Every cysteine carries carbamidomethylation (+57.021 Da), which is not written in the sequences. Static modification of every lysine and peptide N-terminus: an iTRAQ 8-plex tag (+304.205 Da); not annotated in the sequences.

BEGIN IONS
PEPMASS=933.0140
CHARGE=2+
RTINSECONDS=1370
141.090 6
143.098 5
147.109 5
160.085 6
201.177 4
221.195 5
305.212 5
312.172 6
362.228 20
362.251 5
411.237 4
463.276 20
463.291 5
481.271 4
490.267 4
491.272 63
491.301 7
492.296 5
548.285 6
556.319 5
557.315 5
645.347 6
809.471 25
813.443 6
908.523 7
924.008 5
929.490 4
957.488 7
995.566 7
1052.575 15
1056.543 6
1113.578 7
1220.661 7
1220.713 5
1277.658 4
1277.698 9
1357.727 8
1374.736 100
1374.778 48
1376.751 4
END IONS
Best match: GEPGPAGSVGPVGAVGPR
Confidence: 0.99
Modifications: only the fixed ones
Formula: C74[13C]7H133N24[15N]O25
Theoretical neutral mass: 1864.0110 Da
Backbone bonds with an ion: 10 of 17
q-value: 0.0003
Protein match: Collagen alpha-2(I) chain (Col1a2, Q01149)
Taxon: Mus musculus
What each peak is: y16+ (1374.736) | b2+ (491.272) | y9+ (809.471) | a2+ (463.276) | b1+ (362.228) | y12+ (1052.575) | y15+ (1277.698) | y16-NH3+ (1357.727) | b10+ (1113.578) | y11+ (995.566) | y10+ (908.523) | b8+ (957.488) | y14+ (1220.661) | b4+ (645.347) | b9+ (1056.543) | y3-NH3+ (312.172) | b6+ (813.443) | intact tag (305.212) | y6+ (556.319) | precursor-H2O++ (924.008) | a8+ (929.490) | internal PVGAVG (481.271) | y4-NH3+ (411.237)

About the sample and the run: Species sampled: Mus musculus. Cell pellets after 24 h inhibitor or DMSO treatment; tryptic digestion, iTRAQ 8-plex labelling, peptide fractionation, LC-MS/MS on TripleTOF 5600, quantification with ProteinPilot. The sample: material: cultured fibroblast cells; time: 24 h treatment; medium: DMEM with 10% fetal bovine serum; mixed in run: normal NIH-3T3 and Ras-transformed NIH-3T3 cells treated with vehicle (DMSO), geldanamycin, PU-H71 or pochoxime A. Cleaved with trypsin. Run on TripleTOF 5600.